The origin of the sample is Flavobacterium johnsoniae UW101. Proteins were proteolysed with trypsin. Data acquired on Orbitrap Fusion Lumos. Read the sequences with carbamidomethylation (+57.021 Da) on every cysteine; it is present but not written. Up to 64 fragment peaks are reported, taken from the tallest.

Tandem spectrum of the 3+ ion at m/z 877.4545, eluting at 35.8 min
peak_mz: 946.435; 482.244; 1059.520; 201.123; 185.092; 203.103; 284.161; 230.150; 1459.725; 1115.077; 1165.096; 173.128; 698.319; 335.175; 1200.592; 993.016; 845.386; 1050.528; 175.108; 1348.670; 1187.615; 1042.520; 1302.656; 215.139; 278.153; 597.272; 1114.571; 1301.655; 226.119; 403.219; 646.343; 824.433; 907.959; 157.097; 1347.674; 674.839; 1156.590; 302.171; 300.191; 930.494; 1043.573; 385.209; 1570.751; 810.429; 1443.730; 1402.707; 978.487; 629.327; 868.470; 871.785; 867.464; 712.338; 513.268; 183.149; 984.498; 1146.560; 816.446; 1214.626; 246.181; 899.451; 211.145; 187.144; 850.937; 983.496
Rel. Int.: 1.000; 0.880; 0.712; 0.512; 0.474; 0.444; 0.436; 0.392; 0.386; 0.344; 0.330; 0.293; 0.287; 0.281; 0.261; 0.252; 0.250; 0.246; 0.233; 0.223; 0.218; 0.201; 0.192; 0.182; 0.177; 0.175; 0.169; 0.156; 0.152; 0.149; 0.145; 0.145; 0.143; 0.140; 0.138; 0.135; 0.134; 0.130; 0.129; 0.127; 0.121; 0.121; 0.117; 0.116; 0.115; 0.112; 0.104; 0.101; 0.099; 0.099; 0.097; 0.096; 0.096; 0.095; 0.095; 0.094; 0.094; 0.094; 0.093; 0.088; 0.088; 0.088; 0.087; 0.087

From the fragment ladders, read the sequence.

The precursor sits at m/z 877.4545 with charge 3+, so the neutral mass is 2629.342 Da.

y series, reading in from the C-terminus, initial value water plus a proton (19.018):
y2 278.153: +259.135 = a gap consistent with K + M
y3 335.175: +57.022 = G
y4 482.244: +147.069 = F
y5 597.272: +115.028 = D
y6 698.319: +101.047 = T
y7 845.386: +147.067 = F
y8 946.435: +101.049 = T
y9 1059.520: +113.085 = L/I
y10 1187.615: +128.095 = K
y11 1301.655: +114.040 = N
y12 1402.707: +101.052 = T
y13 1459.725: +57.018 = G
Spacing between the final y ion and MH+: 1170.62 = residues not identified by this step

Stepping through the b ions from the N-terminus, beginning from a proton (1.007):
b2 203.103: +202.096 = a gap consistent with A + M, or T + T
b3 302.171: +99.068 = V
b4 403.219: +101.048 = T
b6 646.343: +243.124 = a gap consistent with D + K, or R + S
b8 816.446: +170.103 = a gap consistent with A + V, or G + L/I
b9 930.494: +114.048 = N
b10 1043.573: +113.079 = L/I

From b 1043.573, y 1459.725 and the neutral mass: 128.06 = Q

What the steps support is [202.096 Da]VT[243.124 Da][170.103 Da]NLQGTNKLTFTDFG[259.135 Da]; they leave the rest open. L is written for L/I.

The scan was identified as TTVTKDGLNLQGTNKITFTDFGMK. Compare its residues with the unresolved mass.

TT accounts for the 202.096 gap (calc. 202.095).
KD accounts for the 243.124 gap (calc. 243.122).
GL accounts for the 170.103 gap (calc. 170.106).
MK accounts for the 259.135 gap (calc. 259.135).
Total: 2629.342 Da calculated, 2629.342 Da from the precursor.

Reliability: almost certain, 99%
Fragment ions: TV-CO internal 173.128, a2 175.108, b2-H2O 185.092, IT-CO internal 187.144, TV internal 201.123, b2 203.103, IT internal 215.139, TK internal 230.150, y2 278.153, b3-H2O 284.161, b3 302.171, y3 335.175, b4-H2O 385.209, b4 403.219, y4 482.244, y5 597.272, b6 646.343, y6 698.319, b8 816.446, y7 845.386, y15^2 850.937, p-NH3^3 871.785, y16-NH3^2 899.451, y16^2 907.959, b9 930.494, y8 946.435, y18-NH3^2 984.498, y18^2 993.016, b10 1043.573, y19^2 1050.528, y9 1059.520, y20^2 1114.571, y20^2 iso1 1115.077, y21-NH3^2 1156.590, y21^2 1165.096, y10 1187.615, y22^2 1214.626, y11 1301.655, y11 iso1 1302.656, y12 1402.707, y13 1459.725, y14-NH3 1570.751